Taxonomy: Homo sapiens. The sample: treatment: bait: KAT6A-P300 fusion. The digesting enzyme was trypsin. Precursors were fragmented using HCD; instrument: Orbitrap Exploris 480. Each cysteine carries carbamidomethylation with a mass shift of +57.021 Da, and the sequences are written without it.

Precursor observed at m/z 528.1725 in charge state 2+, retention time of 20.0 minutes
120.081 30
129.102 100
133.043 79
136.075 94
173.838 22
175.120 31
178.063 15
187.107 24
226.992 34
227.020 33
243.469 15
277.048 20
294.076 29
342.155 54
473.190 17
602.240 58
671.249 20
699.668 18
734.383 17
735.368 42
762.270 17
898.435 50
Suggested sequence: GFHMECCD 0.98
PTMs: only the fixed ones; Chemical formula: C41H58N12O15S3; Theoretical neutral mass: 1054.3307 Da; Mass error: -0.2 ppm; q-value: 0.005; Observed mass: 1054.330 Da
Fragment assignments:
120.081 30 Imm-F
129.102 100 n/a
133.043 79 Imm-C(cam)
136.075 94 n/a
173.838 22 n/a
175.120 31 n/a
178.063 15 n/a
187.107 24 n/a
226.992 34 n/a
227.020 33 n/a
243.469 15 n/a
277.048 20 n/a
294.076 29 y2
342.155 54 b3
473.190 17 n/a
602.240 58 b5
671.249 20 n/a
699.668 18 n/a
734.383 17 n/a
735.368 42 n/a
762.270 17 b6
898.435 50 n/a